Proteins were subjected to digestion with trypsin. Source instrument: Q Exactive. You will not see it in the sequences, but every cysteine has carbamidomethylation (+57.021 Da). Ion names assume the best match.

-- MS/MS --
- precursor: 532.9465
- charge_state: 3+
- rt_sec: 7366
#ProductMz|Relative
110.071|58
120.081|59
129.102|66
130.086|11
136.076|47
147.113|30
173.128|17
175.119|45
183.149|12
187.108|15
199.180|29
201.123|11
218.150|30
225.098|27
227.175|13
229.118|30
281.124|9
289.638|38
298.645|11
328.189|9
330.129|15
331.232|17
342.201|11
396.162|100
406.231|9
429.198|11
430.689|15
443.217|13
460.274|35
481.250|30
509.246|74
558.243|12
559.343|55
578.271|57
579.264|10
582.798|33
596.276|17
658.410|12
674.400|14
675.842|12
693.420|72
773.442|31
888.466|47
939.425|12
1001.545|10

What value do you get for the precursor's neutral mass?
The value is 1595.818 Da, the product of (m/z − 1.00728) and 3.

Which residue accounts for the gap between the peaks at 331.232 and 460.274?
Delta = 129.042; match: glutamate (E) (residue mass 129.043).

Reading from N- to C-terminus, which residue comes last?
The residue is lysine (K).

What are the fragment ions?
110.071	immonium H
129.102	y1-H2O
130.086	y1-NH3
147.113	y1
201.123	y2-NH3
218.150	y2
225.098	b2
229.118	LD internal
289.638	b6-H2O²⁺
298.645	b6²⁺
328.189	VVE internal
330.129	DDV internal
331.232	y3
342.201	VEI internal
396.162	b4
429.198	DDVV internal
460.274	y4
481.250	a5
509.246	b5
559.343	y5
578.271	b6-H2O
596.276	b6
658.410	y6
773.442	y7
888.466	y8
939.425	b9
1001.545	y9

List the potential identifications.
1. HSGNISLDDVVEIAK [0.99]